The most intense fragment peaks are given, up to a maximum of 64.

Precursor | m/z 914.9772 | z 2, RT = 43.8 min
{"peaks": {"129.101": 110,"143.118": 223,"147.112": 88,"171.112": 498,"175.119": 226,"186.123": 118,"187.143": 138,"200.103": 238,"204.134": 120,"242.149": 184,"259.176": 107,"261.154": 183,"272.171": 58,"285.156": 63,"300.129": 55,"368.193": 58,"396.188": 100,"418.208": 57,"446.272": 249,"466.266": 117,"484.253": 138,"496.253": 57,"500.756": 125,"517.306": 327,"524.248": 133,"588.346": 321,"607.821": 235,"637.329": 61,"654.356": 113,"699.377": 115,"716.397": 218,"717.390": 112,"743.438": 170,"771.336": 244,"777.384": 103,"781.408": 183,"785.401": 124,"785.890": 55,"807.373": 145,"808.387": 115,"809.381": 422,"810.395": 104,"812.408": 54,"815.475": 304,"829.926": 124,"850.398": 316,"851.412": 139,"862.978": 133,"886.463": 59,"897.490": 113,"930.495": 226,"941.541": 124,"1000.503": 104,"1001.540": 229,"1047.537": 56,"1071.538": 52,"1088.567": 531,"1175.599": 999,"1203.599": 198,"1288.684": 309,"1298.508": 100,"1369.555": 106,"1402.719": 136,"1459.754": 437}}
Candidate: AVAQGNLSSADVQAAK[+57.0215]NK
Est. probability: 90%
Not ruled out: none found
Calculated mass: 1827.9439 Da
Mass error: -2.2 ppm
Intensity explained: 59%
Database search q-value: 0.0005
Precursor neutral mass: 1827.940 Da
Labelled peaks: 129.101: y1-H2O; 143.118: a2; 147.112: y1; 171.112: b2; 200.103: AQ internal; 242.149: b3; 261.154: y2; 285.156: GNL internal; 300.129: QGN internal; 446.272: y3; 517.306: y4; 524.248: b6-NH3; 588.346: y5; 637.329: b7-NH3; 654.356: b7; 699.377: y6-NH3; 716.397: y6; 785.401: y15-H2O++; 785.890: y15-NH3++; 810.395: b9-H2O; 815.475: y7; 829.926: y16++; 930.495: y8; 1001.540: y9; 1071.538: y10-NH3; 1088.567: y10; 1175.599: y11; 1288.684: y12; 1402.719: y13; 1459.754: y14

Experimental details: Material from Mus musculus was analysed. Experimental condition: genotype: wild type. The proteins underwent trypsin digestion. Tandem mass spectra were obtained on Q Exactive Plus by means of HCD fragmentation.